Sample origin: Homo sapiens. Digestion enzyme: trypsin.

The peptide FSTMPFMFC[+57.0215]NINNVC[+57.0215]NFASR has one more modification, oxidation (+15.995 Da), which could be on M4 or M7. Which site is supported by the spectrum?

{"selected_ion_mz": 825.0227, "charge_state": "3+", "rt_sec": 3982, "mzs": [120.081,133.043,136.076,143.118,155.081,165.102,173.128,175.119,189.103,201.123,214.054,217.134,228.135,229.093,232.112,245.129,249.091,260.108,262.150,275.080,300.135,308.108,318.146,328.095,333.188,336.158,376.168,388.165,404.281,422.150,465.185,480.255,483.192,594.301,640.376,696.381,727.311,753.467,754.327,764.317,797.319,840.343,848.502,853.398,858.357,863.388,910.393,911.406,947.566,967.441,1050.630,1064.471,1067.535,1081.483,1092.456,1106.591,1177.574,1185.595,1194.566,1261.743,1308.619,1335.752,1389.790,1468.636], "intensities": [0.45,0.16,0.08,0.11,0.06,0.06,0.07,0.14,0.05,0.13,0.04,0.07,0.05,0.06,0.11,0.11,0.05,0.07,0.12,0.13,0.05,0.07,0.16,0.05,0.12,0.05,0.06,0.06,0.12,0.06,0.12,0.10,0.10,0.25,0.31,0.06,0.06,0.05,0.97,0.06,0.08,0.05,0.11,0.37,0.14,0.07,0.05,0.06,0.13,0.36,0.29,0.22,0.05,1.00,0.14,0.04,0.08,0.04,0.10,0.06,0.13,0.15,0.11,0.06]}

Modification site M4, peptide FSTM[+15.9949]PFMFC[+57.0215]NINNVC[+57.0215]NFASR. Take b4 at 483.192 and b6 at 727.311: this evidence fits M4 and not M7.

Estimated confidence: high
Annotation: 120.081 (Imm-F) | 133.043 (Imm-C(cam)) | 175.119 (y1) | 228.135 (NI internal) | 229.093 (NN internal) | 232.112 (VC[+57.0215]-CO internal) | 245.129 (y2-NH3) | 249.091 (TM[+15.9949] internal) | 260.108 (VC[+57.0215] internal) | 262.150 (y2) | 275.080 (C[+57.0215]N internal) | 308.108 (FC[+57.0215] internal) | 318.146 (b3-H2O) | 333.188 (y3) | 336.158 (b3) | 376.168 (PFM internal) | 388.165 (C[+57.0215]NI internal) | 422.150 (FC[+57.0215]N internal) | 465.185 (b4-H2O) | 480.255 (y4) | 483.192 (b4) | 594.301 (y5) | 727.311 (b6) | 754.327 (y6) | 840.343 (b7-H2O) | 853.398 (y7) | 858.357 (b7) | 967.441 (y8) | 1064.471 (y9-NH3) | 1081.483 (y9) | 1194.566 (y10) | 1308.619 (y11) | 1468.636 (y12)